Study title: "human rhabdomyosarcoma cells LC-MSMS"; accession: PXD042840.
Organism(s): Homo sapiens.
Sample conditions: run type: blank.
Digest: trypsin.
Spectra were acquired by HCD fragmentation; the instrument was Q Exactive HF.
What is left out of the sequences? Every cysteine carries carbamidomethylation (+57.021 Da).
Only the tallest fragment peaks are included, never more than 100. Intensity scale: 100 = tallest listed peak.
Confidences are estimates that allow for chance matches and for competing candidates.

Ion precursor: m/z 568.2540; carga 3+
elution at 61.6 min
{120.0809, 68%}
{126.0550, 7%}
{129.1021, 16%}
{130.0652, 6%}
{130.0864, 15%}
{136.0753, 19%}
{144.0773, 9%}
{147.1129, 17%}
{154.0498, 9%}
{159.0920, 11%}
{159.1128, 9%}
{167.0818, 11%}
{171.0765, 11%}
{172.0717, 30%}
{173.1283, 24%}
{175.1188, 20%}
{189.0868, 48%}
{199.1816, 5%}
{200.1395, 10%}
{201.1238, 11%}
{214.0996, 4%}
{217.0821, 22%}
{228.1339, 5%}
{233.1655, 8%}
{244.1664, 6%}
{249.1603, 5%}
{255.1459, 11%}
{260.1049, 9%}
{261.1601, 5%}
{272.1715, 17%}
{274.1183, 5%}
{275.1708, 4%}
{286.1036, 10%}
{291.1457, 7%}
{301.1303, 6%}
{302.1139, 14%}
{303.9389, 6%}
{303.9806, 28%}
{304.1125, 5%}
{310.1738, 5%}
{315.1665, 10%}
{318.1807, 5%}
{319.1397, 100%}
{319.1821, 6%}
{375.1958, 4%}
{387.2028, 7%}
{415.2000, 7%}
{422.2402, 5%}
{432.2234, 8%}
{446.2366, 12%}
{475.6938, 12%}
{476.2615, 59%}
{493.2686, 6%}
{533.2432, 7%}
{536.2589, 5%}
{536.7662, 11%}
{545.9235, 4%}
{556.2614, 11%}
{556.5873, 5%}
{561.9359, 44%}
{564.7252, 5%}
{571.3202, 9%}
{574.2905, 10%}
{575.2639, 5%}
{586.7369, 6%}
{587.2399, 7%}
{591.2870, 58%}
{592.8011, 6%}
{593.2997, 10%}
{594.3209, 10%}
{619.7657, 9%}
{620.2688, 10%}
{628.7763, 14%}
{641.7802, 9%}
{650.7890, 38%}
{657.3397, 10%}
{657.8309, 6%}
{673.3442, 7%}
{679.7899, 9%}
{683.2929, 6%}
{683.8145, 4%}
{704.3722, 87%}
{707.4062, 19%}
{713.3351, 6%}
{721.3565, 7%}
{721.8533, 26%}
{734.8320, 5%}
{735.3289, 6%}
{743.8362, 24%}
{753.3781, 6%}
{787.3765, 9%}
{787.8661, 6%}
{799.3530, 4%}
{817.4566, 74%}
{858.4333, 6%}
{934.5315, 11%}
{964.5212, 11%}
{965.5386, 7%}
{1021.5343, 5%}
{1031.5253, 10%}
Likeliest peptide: SESVPPVTDWAWYK with a calcium ion in place of two protons (+37.947 Da); the site is not settled [possible]
Annotated peaks: y1-H2O 129.1021; y1-NH3 130.0864; Y immonium 136.0753; y1 147.1129; W immonium 159.0920; a2 189.0868; b2 217.0821; b3-H2O 286.1036; b3 304.1125; y2 310.1738; y10-H2O++ 641.7802; y10++ 650.7890; y12-H2O++ 734.8320; y12-NH3++ 735.3289; y12++ 743.8362; y5 753.3781; y13-H2O++ 799.3530